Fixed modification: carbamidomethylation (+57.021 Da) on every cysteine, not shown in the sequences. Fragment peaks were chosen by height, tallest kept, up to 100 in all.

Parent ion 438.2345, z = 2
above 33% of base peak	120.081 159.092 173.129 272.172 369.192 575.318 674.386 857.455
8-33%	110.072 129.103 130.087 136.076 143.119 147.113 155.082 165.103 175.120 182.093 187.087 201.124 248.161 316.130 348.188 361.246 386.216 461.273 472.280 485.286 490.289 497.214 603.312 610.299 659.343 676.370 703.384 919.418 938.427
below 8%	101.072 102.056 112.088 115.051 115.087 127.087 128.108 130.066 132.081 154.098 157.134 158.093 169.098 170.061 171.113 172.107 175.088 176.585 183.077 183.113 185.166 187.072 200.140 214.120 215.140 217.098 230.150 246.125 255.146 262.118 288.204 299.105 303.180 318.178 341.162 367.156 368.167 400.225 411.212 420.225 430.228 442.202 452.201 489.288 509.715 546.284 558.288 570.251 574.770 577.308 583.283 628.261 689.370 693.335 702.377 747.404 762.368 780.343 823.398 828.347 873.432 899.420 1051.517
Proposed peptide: QAWELTK (prob. 50%) / QAWEITK (prob. 50%)
Assignments under the best match:
101.072 a1
102.056 imm(E)
129.103 y1-H2O
130.087 y1-NH3
147.113 y1
159.092 imm(W)
172.107 a2
182.093 b2-H2O
183.077 b2-NH3
230.150 y2-H2O
248.161 y2
361.246 y3
472.280 y4-H2O
490.289 y4
497.214 b4-H2O
610.299 b5-H2O
659.343 y5-NH3
676.370 y5
747.404 y6

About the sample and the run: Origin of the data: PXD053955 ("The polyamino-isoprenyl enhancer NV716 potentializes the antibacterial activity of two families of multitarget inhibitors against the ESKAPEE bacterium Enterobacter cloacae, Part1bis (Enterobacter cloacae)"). The analysed material came from Enterobacter cloacae. Sample conditions: strain: ATCC 23355; material: cell lysate; extract: streptavidin enrichment of click-labelled proteins. Digestion of the proteins employed trypsin. The mass spectrometer used for acquisition was Q Exactive Plus. Charge deconvolution was applied to those fragments whose charge was readable.